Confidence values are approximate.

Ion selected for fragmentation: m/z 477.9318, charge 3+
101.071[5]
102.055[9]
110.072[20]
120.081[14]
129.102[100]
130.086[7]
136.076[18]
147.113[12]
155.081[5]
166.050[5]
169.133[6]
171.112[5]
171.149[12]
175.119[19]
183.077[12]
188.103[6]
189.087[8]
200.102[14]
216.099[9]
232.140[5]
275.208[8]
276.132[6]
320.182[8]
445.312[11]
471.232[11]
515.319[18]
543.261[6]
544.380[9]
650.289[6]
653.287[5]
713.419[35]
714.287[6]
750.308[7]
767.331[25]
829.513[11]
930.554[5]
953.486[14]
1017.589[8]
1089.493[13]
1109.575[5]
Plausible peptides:
- AQNTSTGEVVAVKK - 0.99
Error: +0.5 ppm
Bond coverage: 8 of 13
Observed mass: 1430.774 Da
Order taken from the database: A1-Q2, N3-T4, G7-V9, A11-V12
Fragment assignments: 129.102 is y1-H2O, 200.102 is b2, 183.077 is b2-NH3, 147.113 is y1, 445.312 is y4, 829.513 is y8, 544.380 is y5, 102.055 is immonium E, 275.208 is y2, 1017.589 is y10, 130.086 is y1-NH3, 930.554 is y9, 101.071 is immonium Q

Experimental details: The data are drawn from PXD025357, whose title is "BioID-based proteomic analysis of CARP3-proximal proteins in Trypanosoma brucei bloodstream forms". organism=Trypanosoma brucei. The sample: material: cells; time: bloodstream form. Proteolysis was carried out with trypsin. Instrument: Q Exactive. Fragment peaks have been charge-reduced to 1+ wherever their charge could be determined.